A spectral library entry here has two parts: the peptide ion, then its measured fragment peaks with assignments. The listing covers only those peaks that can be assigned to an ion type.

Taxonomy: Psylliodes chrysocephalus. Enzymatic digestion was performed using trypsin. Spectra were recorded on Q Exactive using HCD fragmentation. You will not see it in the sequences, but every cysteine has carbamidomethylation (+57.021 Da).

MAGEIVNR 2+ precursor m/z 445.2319
72.081, 11 [imm. V]
84.045, 8 [imm. E-H2O]
86.097, 40 [imm. L/I]
87.055, 1 [imm. N]
101.071, 6 [int. AG-CO]
102.055, 17 [imm. E]
104.053, 93 [imm. M]
112.087, 2 [imm. R-NH3]
129.066, 2 [int. AG]
158.092, 2 [y1-NH3]
159.077, 2 [int. GE-CO]
175.090, 100 [a2]
175.117, 23 [y1]
187.071, 7 [int. GE]
203.085, 54 [b2]
214.119, 5 [int. VN]
240.098, 4 [int. AGE-H2O]
258.108, 10 [int. AGE]
260.107, 13 [b3]
272.136, 4 [y2-NH3]
289.161, 9 [y2]
300.156, 4 [int. GEI]
361.155, 2 [a4]
371.195, 5 [y7-NH3++]
388.231, 23 [y3]
389.148, 6 [b4]
501.313, 27 [y4]
630.361, 6 [y5]
687.377, 56 [y6]
758.414, 30 [y7]
Confidence: confident, 99%

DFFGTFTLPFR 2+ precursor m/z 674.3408
120.081, 73 [imm. F]
159.077, 1 [int. GT]
175.119, 14 [y1]
187.143, 1 [int. TL-CO]
205.097, 6 [int. FG]
215.140, 1 [int. TL]
217.133, 1 [int. PF-CO]
221.128, 3 [int. TF-CO]
231.114, 1 [int. TF-H2O]
235.108, 100 [a2]
245.128, 2 [int. PF]
249.122, 4 [int. TF]
263.103, 57 [b2]
267.148, 4 [int. FF-CO]
288.134, 8 [int. FGT-H2O]
295.146, 1 [int. FF]
306.145, 6 [int. FGT]
392.159, 2 [b3-H2O]
401.230, 1 [y3-H2O]
402.214, 11 [y3-NH3]
410.172, 7 [b3]
419.240, 45 [y3]
432.242, 10 [y7-H2O++]
460.751, 8 [y8-H2O++]
467.192, 4 [b4]
532.325, 17 [y4]
534.284, 5 [y9-H2O++]
550.227, 4 [b5-H2O]
568.236, 1 [b5]
633.373, 37 [y5]
780.440, 35 [y6]
881.491, 19 [y7]
920.494, 12 [y8-H2O]
938.510, 64 [y8]
1067.571, 6 [y9-H2O]
1085.579, 30 [y9]
Confidence: confident, 99%